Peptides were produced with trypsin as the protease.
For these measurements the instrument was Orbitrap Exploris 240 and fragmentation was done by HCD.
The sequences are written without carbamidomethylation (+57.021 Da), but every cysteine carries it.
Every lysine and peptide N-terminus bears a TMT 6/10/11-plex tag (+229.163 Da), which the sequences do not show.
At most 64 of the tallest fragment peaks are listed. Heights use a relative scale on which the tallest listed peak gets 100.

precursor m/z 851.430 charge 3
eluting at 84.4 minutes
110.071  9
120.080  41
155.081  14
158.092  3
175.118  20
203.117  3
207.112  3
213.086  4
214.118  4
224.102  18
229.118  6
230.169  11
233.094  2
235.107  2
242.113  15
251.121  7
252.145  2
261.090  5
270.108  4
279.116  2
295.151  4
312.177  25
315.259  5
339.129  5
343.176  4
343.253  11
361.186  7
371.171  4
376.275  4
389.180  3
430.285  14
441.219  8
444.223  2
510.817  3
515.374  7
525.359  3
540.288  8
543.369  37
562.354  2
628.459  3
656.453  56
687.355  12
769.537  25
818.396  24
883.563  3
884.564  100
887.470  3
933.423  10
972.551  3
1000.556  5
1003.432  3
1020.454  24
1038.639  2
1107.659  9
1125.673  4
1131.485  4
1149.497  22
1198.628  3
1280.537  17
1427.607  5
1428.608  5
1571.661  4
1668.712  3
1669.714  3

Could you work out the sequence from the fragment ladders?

Given a precursor m/z of 851.430 and a charge of 3+, the neutral mass equals 2551.268 Da.

y ladder, starting at 19.018 for water plus a proton, read from the C-terminus:
y1 175.118: +156.100 = R
y2 312.177: +137.059 = H
y3 441.219: +129.042 = E
y4 540.288: +99.069 = V
y5 687.355: +147.067 = F
y6 818.396: +131.041 = M
y7 933.423: +115.027 = D
y8 1020.454: +87.031 = S
y9 1149.497: +129.043 = E
y10 1280.537: +131.040 = M
y11 1427.607: +147.070 = F
y13 1571.661: +144.054 = tentatively G + S, order unknown
y14 1668.712: +97.051 = P
Step from the final y ion to the whole peptide (MH+): 883.56 = residues left unassigned

Starting from a proton (1.007), the b series reads from the N-terminus:
b1 343.253: +342.246 = L/I with the terminal +229.16
b2 430.285: +87.032 = S
b3 543.369: +113.084 = L/I
b4 656.453: +113.084 = L/I
b5 769.537: +113.084 = L/I
b6 884.564: +115.027 = D
b8 1038.639: +154.075 = tentatively G + P, order unknown
b9 1125.673: +87.034 = S

From b 1038.639, y 1571.661 and the neutral mass: 57.02 = G

The sequence assigned to this spectrum is ISLLLDPGSFMESDMFVEHR, and its computed mass is 2551.265 Da. Telling L from I takes more than these masses.

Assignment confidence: 99%
Peak annotations: 110.071 immonium H; 120.080 immonium F; 155.081 int. PG; 158.092 y1-NH3; 175.118 y1; 207.112 int. SF-CO; 213.086 int. DP; 224.102 int. PGS-H2O; 229.118 int. LD; 230.169 cleaved tag; 233.094 int. ME-CO; 235.107 int. SF; 242.113 int. PGS; 251.121 int. FM-CO; 261.090 int. ME; 270.108 int. DPG; 279.116 int. FM; 295.151 y2-NH3; 312.177 y2; 315.259 a1; 343.253 b1; 389.180 int. PGSF; 430.285 b2; 441.219 y3; 515.374 a3; 525.359 b3-H2O; 540.288 y4; 543.369 b3; 628.459 a4; 656.453 b4; 687.355 y5; 769.537 b5; 818.396 y6; 884.564 b6; 933.423 y7; 1003.432 y8-NH3; 1020.454 y8; 1038.639 b8; 1107.659 b9-H2O; 1125.673 b9; 1131.485 y9-H2O; 1149.497 y9; 1280.537 y10; 1427.607 y11; 1428.608 y11 iso1; 1571.661 y13; 1668.712 y14; 1669.714 y14 iso1